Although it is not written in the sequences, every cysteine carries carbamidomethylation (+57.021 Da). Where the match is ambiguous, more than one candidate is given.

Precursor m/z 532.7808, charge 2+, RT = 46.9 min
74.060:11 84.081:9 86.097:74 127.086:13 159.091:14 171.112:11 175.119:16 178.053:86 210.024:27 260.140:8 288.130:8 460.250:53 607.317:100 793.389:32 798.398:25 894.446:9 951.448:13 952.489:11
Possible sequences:
#1 LGTWFGIDR, 99%
PTMs: none
Molecular formula: C50H73N13O13
Monoisotopic mass: 1063.5451 Da
Share of listed intensity explained: 62%
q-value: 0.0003
Protein match: Adenosylmethionine-8-amino-7-oxononanoate transaminase (RAM_40360, A0A9R0UCZ0)
Protein positions: 239-247
Taxon: Amycolatopsis mediterranei
Precursor neutral mass: 1063.547 Da
Order not shown by the fragments: L1-G2, G6-D8
Identified fragments:
ion	m/z
y5	607.32
imm. L/I	86.10
y4	460.25
y6	793.39
y1	175.12
imm. W	159.09
imm. T	74.06
b2	171.11
y7	894.45

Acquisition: Derived from Amycolatopsis mediterranei S699. Conditions of this sample: material: cells. Proteins were proteolysed with trypsin. The mass spectrometer used for acquisition was Q Exactive.